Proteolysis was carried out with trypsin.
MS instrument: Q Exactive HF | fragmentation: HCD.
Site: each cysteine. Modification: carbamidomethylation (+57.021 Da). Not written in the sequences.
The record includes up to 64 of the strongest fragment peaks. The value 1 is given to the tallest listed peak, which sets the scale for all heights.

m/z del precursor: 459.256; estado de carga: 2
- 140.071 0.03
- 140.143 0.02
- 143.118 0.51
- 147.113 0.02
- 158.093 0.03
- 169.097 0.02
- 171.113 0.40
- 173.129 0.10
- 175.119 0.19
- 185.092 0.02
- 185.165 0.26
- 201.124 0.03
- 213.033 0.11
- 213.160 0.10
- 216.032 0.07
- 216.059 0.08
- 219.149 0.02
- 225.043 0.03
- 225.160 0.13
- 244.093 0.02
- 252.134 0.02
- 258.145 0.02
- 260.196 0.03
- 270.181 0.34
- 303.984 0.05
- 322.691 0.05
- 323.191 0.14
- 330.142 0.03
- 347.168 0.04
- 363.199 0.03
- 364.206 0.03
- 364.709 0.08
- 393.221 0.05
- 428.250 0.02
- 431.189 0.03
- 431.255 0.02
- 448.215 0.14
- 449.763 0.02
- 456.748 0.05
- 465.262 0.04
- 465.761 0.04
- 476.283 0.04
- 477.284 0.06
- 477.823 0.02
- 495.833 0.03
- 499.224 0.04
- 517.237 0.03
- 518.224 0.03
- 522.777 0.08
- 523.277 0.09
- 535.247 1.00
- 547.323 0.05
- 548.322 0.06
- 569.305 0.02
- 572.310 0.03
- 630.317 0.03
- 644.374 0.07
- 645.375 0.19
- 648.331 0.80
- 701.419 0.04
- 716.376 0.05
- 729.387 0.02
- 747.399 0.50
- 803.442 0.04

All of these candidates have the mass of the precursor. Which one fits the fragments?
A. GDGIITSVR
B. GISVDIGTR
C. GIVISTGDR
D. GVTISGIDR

Final answer: C, GIVISTGDR.

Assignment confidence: 99%
Marked peaks:
| m/z | ion |
|---|---|
| 143.118 | a2 |
| 158.093 | y1-NH3 |
| 171.113 | b2 |
| 173.129 | int(IS-CO) |
| 175.119 | y1 |
| 185.165 | int(IV-CO) |
| 201.124 | int(IS) |
| 213.160 | int(IV) |
| 270.181 | b3 |
| 330.142 | y3-NH3 |
| 347.168 | y3 |
| 431.189 | y4-NH3 |
| 448.215 | y4 |
| 517.237 | y5-H2O |
| 518.224 | y5-NH3 |
| 535.247 | y5 |
| 630.317 | y6-H2O |
| 648.331 | y6 |
| 729.387 | y7-H2O |
| 747.399 | y7 |
Probably mixed in: LGTPALTSR/2 at m/z 458.27, with y3 363.199, y4 476.283, y5 547.323, y6 644.374